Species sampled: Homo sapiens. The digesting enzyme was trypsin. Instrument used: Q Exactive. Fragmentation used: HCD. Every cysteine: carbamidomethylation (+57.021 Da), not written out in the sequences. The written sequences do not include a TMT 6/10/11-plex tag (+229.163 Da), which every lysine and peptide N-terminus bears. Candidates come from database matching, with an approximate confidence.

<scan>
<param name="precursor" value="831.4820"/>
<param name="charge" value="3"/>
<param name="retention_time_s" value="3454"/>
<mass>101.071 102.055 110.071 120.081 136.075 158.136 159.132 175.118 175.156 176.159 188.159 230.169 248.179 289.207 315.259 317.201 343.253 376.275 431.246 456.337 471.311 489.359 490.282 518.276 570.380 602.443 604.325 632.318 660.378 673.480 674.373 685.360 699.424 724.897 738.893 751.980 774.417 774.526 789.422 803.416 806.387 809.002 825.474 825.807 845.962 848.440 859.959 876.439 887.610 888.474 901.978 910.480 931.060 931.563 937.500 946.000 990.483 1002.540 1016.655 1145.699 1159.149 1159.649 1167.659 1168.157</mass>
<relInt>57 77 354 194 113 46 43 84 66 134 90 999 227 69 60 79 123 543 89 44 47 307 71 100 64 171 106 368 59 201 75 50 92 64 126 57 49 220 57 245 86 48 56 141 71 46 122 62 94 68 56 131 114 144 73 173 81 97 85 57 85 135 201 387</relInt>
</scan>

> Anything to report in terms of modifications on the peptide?
No modifications to list.

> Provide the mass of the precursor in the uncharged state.
2491.424 Da, where the mass equals 3 times (m/z − 1.00728).

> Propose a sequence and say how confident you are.
SNSNPFNKEELTAILK
Probability correct: 99%
Could also be: none found

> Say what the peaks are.
tag ion	230.17
y1	376.28
b4	632.32
y2	489.36
b10^2+	803.42
y5	774.53
y4	673.48
Imm-F	120.08
b13^2+	946.00
y3	602.44
y12^2+ isotope	931.56
p-NH3^3+	825.81
b12^2+	910.48
b9^2+	738.89
b11^2+	859.96
y12^2+	931.06
a4	604.33
b3	518.28
b14^2+	1002.54
y6	887.61
b2	431.25
y7	1016.66
b7	990.48
b1	317.20
Imm-E	102.06
b8^2+	674.37
a3	490.28
a1	289.21
b6	876.44
y8	1145.70
y9^2+	751.98
p-H2O^3+	825.47
y10^2+	809.00
a6	848.44

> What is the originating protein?
Chromodomain-helicase-DNA-binding protein 2 (CHD2, O14647), residues 958 to 973.

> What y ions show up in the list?
y1, y2, y3, y4, y5, y6, y7, y8, y9, y10 and y12.